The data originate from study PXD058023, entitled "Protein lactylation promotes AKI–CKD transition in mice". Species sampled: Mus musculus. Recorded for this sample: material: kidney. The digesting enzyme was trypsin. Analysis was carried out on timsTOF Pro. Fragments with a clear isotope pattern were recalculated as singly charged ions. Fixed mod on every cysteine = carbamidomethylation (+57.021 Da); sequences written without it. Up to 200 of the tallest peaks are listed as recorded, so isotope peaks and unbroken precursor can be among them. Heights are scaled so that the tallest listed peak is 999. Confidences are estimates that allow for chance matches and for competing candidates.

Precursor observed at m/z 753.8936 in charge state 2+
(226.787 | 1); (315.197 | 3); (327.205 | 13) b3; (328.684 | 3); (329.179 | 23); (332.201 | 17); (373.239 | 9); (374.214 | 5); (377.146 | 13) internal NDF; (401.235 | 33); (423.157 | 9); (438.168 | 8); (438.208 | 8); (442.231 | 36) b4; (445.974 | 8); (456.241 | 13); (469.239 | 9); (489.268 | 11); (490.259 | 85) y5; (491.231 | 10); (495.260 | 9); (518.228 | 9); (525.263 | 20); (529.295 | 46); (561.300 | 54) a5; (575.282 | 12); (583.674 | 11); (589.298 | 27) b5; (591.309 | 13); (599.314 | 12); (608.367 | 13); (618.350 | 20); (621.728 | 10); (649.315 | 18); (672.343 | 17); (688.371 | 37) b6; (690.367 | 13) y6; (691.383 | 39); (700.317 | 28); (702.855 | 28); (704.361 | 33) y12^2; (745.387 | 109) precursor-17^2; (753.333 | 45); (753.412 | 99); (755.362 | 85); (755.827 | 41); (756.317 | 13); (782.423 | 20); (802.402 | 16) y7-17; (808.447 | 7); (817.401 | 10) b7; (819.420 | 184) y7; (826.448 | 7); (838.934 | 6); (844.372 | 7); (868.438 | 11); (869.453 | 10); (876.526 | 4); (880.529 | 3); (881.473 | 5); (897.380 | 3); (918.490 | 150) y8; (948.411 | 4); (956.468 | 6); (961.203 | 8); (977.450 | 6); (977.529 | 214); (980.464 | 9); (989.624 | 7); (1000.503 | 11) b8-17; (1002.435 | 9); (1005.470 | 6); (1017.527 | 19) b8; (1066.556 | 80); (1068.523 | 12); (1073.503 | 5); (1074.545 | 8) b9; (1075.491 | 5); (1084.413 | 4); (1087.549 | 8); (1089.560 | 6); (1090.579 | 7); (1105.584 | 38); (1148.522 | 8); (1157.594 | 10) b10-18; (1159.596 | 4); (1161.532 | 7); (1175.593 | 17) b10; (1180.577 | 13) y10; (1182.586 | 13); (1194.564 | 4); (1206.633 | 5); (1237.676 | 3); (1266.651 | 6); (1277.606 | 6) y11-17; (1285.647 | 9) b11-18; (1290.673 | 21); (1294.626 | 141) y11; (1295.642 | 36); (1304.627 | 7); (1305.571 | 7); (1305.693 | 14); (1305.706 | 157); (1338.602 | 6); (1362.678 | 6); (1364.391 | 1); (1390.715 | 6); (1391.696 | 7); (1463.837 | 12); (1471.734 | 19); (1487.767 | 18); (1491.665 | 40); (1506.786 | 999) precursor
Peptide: VINDFVEK(lac)GTQGK
Conf.: 0.90
Modifications: lactylation on K8 | Theoretical neutral mass: 1505.7726 Da | Precursor error: +0.0 ppm | Intensity explained: 54% | Bonds covered: 10 of 12 | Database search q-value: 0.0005 | Precursor neutral mass: 1505.773 Da | Stretches of unproven order: Q11-K13